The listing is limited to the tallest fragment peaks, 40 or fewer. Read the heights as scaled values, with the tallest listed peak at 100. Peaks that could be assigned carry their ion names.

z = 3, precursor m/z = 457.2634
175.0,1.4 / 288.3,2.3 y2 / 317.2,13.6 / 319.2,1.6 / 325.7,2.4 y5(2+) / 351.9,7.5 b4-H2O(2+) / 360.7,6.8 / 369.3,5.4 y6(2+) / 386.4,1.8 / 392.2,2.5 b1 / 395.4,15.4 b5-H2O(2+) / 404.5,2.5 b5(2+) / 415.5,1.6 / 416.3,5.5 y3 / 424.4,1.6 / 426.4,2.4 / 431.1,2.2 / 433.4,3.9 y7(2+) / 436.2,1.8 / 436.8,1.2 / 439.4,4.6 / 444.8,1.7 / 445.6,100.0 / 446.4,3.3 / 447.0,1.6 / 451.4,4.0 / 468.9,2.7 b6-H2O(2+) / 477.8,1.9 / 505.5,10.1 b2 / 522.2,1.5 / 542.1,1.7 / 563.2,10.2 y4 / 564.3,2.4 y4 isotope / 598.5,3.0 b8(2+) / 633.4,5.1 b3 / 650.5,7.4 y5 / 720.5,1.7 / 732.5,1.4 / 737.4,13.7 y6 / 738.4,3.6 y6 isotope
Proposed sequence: [TMTpro]-SLQSSFQLR
Assignment confidence: 0.99
Molecular formula: C54[13C]7H101N15[15N]2O18
Monoisotopic mass: 1368.7686 Da
Share of listed intensity explained: 40%
Cleavages seen: 8 of 8
Source protein: Sarcolemmal membrane-associated protein (Slmap, Q3URD3)

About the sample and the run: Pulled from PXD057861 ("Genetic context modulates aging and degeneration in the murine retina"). The sample originates from Mus musculus. Recorded for this sample: material: retina; mixed conditions: nine mouse strains at 4, 12 and 18 months, both sexes, plus pooled carrier channel. Protease used: trypsin. These are CID spectra acquired on Orbitrap Eclipse. Expect fragment mass errors of up to 0.5 m/z.